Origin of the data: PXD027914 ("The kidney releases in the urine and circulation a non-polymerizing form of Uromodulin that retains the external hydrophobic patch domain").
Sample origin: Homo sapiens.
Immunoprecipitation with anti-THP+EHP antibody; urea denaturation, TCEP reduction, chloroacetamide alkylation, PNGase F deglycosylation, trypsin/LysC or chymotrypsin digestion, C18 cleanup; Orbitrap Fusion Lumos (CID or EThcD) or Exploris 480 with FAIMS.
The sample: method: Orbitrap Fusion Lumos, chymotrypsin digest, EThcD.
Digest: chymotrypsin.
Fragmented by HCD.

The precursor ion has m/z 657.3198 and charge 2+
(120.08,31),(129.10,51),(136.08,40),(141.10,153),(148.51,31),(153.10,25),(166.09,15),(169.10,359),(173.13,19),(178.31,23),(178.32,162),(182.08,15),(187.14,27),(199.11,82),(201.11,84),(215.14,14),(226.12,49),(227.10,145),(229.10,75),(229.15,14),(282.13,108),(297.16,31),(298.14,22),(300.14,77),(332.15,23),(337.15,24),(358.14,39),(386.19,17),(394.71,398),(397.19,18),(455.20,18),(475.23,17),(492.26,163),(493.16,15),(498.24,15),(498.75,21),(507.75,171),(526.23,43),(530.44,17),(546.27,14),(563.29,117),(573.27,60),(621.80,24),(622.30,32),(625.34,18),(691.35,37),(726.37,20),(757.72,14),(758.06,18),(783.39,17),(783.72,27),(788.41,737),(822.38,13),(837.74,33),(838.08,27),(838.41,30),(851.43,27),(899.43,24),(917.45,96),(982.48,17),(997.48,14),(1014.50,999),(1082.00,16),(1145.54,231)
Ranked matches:
1. APMPEPQAPGRY 0.99
Theoretical neutral mass: 1312.6234 Da
Precursor error: +1.2 ppm
Intensity explained: 85%
Bonds covered: 9 of 11
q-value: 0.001
Cleavage: one end was not made by the enzyme
Order not fixed by the main ion series: P9-R11
Peak labels:
immonium Y 136.08
a2 141.10
b2 169.10
y1 182.08
int. PE-CO 199.11
int. PM-CO 201.11
int. PQ 226.12
int. PE 227.10
int. PM 229.10
b3-H2O 282.13
int. PQA 297.16
b3 300.14
int. MPE 358.14
y7-NH3^2+ 386.19
y7^2+ 394.71
b4 397.19
int. PMPE 455.20
y4-NH3 475.23
y4 492.26
a5 498.24
y9-H2O^2+ 498.75
y9^2+ 507.75
b5 526.23
y5-NH3 546.27
y5 563.29
y10^2+ 573.27
y11^2+ 621.80
y11^2+ isotope 622.30
y6 691.35
y7 788.41
b8 822.38
y8-H2O 899.43
y8 917.45
y9-NH3 997.48
y9 1014.50
y10 1145.54